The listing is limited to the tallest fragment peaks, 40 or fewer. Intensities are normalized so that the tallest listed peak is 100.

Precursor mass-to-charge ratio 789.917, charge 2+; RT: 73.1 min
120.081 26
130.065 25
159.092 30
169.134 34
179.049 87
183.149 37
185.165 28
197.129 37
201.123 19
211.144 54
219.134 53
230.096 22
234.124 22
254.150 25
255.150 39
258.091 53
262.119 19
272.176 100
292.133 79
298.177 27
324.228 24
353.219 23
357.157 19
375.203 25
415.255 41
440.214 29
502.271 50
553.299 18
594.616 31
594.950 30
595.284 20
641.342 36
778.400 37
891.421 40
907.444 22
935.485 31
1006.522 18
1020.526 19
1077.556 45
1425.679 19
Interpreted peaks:
mz,ion
179.049,y1 +C(cam)
292.133,y2 +L
502.271,y4 +PL
211.144,b2 +IP
440.214,b4 +DN
553.299,b5 +L
935.485,b9
1006.522,b10 +A
1077.556,b11 +A
183.149,a2
298.177,a3
324.228,internal LPL
353.219,internal AAPL
Top hit: IPDNLPLDGAAPLLC(cam)
Chance of being right: 0.99
Modifications: carbamidomethylation on C15; Formula: C70H115N17O22S; Theoretical neutral mass: 1577.8123 Da; Matched intensity: 37%; Bonds covered: 8 of 14; Neutral mass: 1577.819 Da; Stretches of unproven order: I1-P2, D3-N4, P6-G9, P12-L13

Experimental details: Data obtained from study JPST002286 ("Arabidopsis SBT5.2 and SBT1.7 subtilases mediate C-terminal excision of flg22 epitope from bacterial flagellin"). The study sought Arabidopsis apoplastic proteases that cleave bacterial flagellin at the C-terminus of the flg22 epitope. Proteins secreted into submerged culture medium were separated by native two-dimensional electrophoresis, active gel pieces were found with a fluorescence-quenching substrate and identified by in-gel digestion proteomics. Flagellin digests made with medium from wild-type and subtilase mutant plants were compared, and the leaf apoplast proteome was compared with the submerged culture medium proteome. Apoplastic fluid or o-chlorophenol-extracted culture medium proteins (or gel pieces) reduced with TCEP, alkylated, Lys-C/trypsin digested, C18 desalted; flagellin digests extracted without trypsin. Nano-LC C18, Q Exactive DDA, HCD top10. Conditions of this sample: organism: Arabidopsis thaliana; strain: Columbia; material: leaf apoplastic fluid; genotype: wild type; extract: Lys-C/trypsin digest. Proteins were digested with trypsin. The spectra come from Q Exactive, and fragmentation was by HCD.